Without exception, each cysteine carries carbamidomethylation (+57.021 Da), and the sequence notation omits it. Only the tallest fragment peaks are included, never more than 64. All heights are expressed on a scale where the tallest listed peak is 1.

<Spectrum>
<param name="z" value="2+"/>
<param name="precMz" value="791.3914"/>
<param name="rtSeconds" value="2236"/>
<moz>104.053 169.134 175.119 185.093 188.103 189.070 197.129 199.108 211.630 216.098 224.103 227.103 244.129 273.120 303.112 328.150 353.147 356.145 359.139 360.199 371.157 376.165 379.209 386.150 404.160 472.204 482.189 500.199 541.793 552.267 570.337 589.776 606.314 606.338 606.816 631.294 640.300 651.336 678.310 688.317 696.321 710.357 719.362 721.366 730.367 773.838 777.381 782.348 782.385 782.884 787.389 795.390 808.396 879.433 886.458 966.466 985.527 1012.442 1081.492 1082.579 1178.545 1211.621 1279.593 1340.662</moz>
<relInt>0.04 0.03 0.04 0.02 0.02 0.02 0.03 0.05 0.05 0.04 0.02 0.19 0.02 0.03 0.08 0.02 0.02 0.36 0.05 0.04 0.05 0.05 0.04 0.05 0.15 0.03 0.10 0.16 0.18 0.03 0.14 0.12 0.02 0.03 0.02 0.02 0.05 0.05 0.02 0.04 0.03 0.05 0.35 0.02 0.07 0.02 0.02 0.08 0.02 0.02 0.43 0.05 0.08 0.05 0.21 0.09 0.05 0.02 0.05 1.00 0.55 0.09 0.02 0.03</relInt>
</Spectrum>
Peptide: GSPEEPVVGCPLGQR
Chance of being right: 99%
Formula: C66H108N20O23S
Error: +4.1 ppm
Explained intensity: 69%
Cleavages seen: 12 of 14
Protein match: PWWP domain-containing DNA repair factor 3A (PWWP3A, Q2TAK8)
Species: Homo sapiens
Peak assignments:
m/z 175.12: y1
m/z 360.20: y3
m/z 570.34: y5
m/z 730.37: y6
m/z 787.39: y7
m/z 886.46: y8
m/z 985.53: y9
m/z 1082.58: y10
m/z 541.79: y10^2
m/z 1211.62: y11
m/z 606.31: y11^2
m/z 1340.66: y12
m/z 719.36: y13^2
m/z 371.16: b4
m/z 500.20: b5
m/z 696.32: b7
m/z 795.39: b8
m/z 1012.44: b10
m/z 1279.59: b13
m/z 710.36: y13-H2O^2
m/z 224.10: b3-H2O
m/z 353.15: b4-H2O
m/z 482.19: b5-H2O
m/z 678.31: b7-H2O
m/z 777.38: b8-H2O
m/z 472.20: a5
m/z 782.39: precursor-H2O^2
m/z 169.13: internal PV-CO
m/z 185.09: internal SP
m/z 197.13: internal PV
m/z 199.11: internal PE-CO
m/z 227.10: internal PE
m/z 356.15: internal PEE
m/z 552.27: internal PEEPV
m/z 651.34: internal PEEPVV
m/z 606.82: y11^2 iso1
m/z 782.88: precursor-H2O^2 iso1

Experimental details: Species sampled: Homo sapiens. Experimental condition: strain: U2OS; material: cells; method: Q Exactive HF; fraction: F2. Digestion of the proteins employed trypsin. Precursors were fragmented using HCD.